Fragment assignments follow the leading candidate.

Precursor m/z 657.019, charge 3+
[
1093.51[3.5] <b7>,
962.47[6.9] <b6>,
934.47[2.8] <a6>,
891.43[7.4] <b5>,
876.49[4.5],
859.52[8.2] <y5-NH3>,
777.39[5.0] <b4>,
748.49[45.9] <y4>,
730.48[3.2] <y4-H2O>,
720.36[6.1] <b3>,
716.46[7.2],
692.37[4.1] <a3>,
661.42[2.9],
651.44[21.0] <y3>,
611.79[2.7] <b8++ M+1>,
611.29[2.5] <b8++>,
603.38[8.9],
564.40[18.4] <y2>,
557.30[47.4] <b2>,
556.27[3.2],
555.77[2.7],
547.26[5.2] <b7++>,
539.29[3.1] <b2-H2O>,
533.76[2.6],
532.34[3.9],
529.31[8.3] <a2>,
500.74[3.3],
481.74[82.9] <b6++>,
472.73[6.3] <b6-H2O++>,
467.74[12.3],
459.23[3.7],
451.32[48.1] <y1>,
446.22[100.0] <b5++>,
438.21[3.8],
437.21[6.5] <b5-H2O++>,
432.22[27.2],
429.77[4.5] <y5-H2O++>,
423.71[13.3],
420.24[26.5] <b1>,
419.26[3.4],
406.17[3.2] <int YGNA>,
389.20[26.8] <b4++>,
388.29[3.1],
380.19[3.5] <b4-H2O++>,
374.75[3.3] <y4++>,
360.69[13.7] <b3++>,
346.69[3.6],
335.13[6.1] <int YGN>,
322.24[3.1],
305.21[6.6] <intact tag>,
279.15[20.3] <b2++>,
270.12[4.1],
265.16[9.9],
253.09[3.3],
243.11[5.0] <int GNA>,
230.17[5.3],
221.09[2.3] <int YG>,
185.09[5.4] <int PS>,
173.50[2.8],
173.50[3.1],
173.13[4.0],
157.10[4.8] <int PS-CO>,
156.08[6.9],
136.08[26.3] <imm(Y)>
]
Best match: (tmtpro)-DHYGNAMQPSIK(tmtpro), high, 99%
Mods: a TMTpro tag on the N-terminus and a TMTpro tag on K12
Calculated monoisotopic mass: 1968.0384 Da
Intensity explained: 80%
Observed mass: 1968.035 Da
Order not fixed by the main ion series: none

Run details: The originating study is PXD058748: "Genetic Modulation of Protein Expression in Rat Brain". Species: Rattus norvegicus. Sample details: material: whole brain. Proteolysis: trypsin. For these measurements the instrument was Orbitrap Fusion and fragmentation was done by HCD.